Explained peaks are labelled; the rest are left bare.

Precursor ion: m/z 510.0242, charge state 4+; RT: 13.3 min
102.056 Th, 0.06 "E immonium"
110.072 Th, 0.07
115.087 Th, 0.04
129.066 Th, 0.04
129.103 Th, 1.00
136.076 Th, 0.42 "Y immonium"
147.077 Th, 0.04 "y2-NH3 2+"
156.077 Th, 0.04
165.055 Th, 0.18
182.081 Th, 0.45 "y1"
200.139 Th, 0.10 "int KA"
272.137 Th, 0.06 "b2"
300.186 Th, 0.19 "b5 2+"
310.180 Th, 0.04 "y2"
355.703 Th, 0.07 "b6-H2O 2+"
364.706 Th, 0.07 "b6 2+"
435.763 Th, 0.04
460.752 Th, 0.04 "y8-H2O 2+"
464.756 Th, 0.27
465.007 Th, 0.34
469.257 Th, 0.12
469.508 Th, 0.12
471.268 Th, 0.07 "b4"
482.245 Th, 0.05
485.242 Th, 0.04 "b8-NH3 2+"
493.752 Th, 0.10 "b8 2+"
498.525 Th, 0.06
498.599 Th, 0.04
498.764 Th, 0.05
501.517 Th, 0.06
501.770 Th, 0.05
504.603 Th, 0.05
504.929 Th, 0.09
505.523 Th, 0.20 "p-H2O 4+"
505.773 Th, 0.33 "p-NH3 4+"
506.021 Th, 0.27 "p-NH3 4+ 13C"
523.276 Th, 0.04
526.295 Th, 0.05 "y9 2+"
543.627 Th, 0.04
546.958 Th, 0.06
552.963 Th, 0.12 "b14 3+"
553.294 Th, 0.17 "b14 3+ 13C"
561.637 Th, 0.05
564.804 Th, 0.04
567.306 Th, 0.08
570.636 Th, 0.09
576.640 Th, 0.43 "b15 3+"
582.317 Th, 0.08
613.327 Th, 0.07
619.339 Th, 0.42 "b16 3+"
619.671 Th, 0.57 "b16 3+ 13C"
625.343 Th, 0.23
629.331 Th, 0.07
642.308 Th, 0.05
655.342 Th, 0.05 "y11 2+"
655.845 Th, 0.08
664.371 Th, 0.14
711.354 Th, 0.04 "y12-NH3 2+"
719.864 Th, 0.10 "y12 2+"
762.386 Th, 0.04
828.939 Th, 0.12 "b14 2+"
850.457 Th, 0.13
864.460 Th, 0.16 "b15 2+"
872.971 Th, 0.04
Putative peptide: RDKAKEEELRKSGEAKY, confident
Mass error: +1.3 ppm
Cleavages seen: 8 of 16
Peptide ends: one end was not made by the enzyme
Order taken from the database: R1-D2, K3-A4, L9-E14

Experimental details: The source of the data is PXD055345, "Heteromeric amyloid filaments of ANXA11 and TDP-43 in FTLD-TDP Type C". The sample under study is from Homo sapiens. Sample details: material: prefrontal cortex, sarkosyl-insoluble filament extract; clinical group: FTLD-TDP type C; extract: sarkosyl-insoluble, chymotrypsin digest; fraction: 1. Protein cleavage by chymotrypsin. Fragmentation was carried out by HCD, with Q Exactive Plus as the instrument.